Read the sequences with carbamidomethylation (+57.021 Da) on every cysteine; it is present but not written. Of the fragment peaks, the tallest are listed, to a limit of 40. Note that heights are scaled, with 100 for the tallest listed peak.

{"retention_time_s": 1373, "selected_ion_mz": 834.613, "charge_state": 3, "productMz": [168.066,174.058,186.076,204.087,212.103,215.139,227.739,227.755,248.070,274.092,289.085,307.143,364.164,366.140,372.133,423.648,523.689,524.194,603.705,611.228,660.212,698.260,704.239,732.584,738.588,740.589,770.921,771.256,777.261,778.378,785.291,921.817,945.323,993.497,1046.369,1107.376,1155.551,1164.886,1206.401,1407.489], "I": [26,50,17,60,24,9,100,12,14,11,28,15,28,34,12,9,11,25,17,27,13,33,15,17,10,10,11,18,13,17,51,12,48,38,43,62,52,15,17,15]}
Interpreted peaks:
174.058	b1
212.103	internal PN
248.070	internal CS
289.085	b2
307.143	y2
364.164	y3
372.133	internal PNC
523.689	y9++
524.194	y4
603.705	y10++
611.228	y5
660.212	b5
698.260	y6
704.239	y13++
738.588	y20+++
785.291	y7
921.817	y17++
945.323	y8
1046.369	y9
1107.376	y20++
1164.886	y21++
1206.401	y10
Top candidate: [Acetyl]-MDPNCSCSTGGSCTCSSSCGCK
Confidence: 99%
Lower-ranked matches: n/a
Modifications: acetylation on the N-terminus
Matched intensity: 55%
Bond coverage: 13 of 21
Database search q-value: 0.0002
Order not shown by the fragments: P3-C5, S6-T9, G10-S12, C21-K22

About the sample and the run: The protease here was trypsin. Fragmentation was done with HCD.